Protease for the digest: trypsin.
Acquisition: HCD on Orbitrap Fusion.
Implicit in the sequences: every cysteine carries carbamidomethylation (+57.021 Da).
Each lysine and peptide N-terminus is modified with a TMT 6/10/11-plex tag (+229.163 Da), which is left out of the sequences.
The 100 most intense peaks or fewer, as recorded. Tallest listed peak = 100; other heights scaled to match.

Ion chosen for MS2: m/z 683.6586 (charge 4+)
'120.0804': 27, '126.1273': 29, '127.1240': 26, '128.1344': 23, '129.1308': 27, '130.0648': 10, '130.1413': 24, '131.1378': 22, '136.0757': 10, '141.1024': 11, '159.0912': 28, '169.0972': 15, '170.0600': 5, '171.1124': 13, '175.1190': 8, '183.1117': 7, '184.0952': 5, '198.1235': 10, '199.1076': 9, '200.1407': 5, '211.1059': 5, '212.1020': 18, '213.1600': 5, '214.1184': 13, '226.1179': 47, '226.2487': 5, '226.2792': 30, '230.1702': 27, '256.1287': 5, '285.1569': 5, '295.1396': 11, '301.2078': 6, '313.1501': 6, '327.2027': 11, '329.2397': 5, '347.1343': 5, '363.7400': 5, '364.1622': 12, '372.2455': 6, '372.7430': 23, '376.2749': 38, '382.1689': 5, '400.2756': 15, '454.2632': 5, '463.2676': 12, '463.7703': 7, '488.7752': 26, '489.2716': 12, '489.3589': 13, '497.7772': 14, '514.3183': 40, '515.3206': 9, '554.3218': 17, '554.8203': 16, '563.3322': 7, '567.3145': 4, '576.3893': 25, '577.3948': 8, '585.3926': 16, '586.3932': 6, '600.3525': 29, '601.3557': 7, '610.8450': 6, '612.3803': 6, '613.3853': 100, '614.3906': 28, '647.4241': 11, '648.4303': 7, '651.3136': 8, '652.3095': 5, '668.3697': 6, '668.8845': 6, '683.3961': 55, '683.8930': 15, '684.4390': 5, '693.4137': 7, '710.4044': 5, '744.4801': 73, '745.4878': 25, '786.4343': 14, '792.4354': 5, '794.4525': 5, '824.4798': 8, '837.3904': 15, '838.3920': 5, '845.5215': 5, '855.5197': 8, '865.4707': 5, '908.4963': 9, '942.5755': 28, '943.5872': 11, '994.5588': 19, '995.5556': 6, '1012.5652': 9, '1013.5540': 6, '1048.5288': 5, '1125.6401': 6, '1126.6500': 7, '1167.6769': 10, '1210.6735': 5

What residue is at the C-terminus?
K, lysine.

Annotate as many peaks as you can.
126.1273 (reporter ion); 127.1240 (reporter ion); 128.1344 (reporter ion); 129.1308 (reporter ion); 130.1413 (reporter ion); 131.1378 (reporter ion); 141.1024 (int PA-CO); 169.0972 (int PA); 171.1124 (int PT-CO); 198.1235 (int PQ-CO); 199.1076 (int PT); 212.1020 (int PN); 213.1600 (int LV); 214.1184 (int NV); 226.1179 (int PQ); 230.1702 (whole tag); 256.1287 (int PAS); 285.1569 (int ANV); 295.1396 (int PNT-H2O); 313.1501 (int PNT); 327.2027 (int LVN); 329.2397 (b1); 363.7400 (y5-H2O^2); 372.7430 (y5^2); 376.2749 (y1); 400.2756 (b2); 489.3589 (y2); 514.3183 (b3); 515.3206 (b3+i); 567.3145 (int PTPASL); 576.3893 (y3); 577.3948 (y3+i); 585.3926 (a4); 586.3932 (a4+i); 613.3853 (b4); 614.3906 (b4+i); 647.4241 (y4); 648.4303 (y4+i); 693.4137 (b5-NH3); 744.4801 (y5); 745.4878 (y5+i); 824.4798 (b6); 845.5215 (y6); 908.4963 (b7-NH3); 942.5755 (y7); 943.5872 (y7+i); 994.5588 (b8-H2O); 995.5556 (b8-H2O+i); 1012.5652 (b8); 1125.6401 (b9); 1126.6500 (b9+i); 1167.6769 (y9)

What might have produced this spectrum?
VANVPNTSLLVNIPQPTPASLK
Match probability: 0.99